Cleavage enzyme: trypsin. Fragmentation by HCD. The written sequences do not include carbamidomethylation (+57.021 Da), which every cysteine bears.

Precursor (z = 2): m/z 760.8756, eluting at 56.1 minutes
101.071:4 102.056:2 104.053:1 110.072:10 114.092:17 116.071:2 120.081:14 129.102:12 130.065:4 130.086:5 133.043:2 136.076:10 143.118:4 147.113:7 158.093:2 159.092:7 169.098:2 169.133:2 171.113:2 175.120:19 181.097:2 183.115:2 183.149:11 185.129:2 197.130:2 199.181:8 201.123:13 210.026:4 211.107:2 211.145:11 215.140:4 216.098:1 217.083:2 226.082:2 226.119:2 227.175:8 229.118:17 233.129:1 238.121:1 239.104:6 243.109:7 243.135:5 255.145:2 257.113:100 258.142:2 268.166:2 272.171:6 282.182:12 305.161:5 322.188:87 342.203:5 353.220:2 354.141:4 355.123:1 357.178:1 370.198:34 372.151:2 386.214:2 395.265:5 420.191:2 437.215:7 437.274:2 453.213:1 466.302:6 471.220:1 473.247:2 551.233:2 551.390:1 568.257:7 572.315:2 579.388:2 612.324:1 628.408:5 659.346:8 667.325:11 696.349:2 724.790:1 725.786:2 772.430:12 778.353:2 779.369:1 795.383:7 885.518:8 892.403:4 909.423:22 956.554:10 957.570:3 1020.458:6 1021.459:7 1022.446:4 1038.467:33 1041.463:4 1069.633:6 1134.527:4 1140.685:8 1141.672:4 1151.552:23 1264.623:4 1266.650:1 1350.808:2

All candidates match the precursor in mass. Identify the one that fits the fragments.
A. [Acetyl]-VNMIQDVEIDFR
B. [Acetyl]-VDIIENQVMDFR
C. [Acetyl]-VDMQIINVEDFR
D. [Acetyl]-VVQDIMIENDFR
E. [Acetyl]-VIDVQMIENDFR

Select B ([Acetyl]-VDIIENQVMDFR). Matched b and y ions by option: 3 for A, 12 for B, 6 for C, 3 for D and 5 for E.

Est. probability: 0.99
Ions assigned:
* 101.071 = Q immonium
* 102.056 = E immonium
* 104.053 = M immonium
* 114.092 = a1
* 120.081 = F immonium
* 158.093 = y1-NH3
* 175.120 = y1
* 199.181 = int. II-CO
* 215.140 = int. IE-CO
* 227.175 = int. II
* 229.118 = a2
* 239.104 = b2-H2O
* 243.109 = int. NQ
* 243.135 = int. IE
* 257.113 = b2
* 305.161 = y2-NH3
* 322.188 = y2
* 342.203 = a3
* 354.141 = int. ENQ-H2O
* 357.178 = int. IEN
* 370.198 = b3
* 372.151 = int. ENQ
* 420.191 = y3-NH3
* 437.215 = y3
* 471.220 = int. ENQV
* 551.233 = y4-NH3
* 568.257 = y4
* 612.324 = b5
* 667.325 = y5
* 778.353 = y6-NH3
* 795.383 = y6
* 892.403 = y7-NH3
* 909.423 = y7
* 1020.458 = y8-H2O
* 1021.459 = y8-H2O isotope
* 1038.467 = y8
* 1134.527 = y9-NH3
* 1151.552 = y9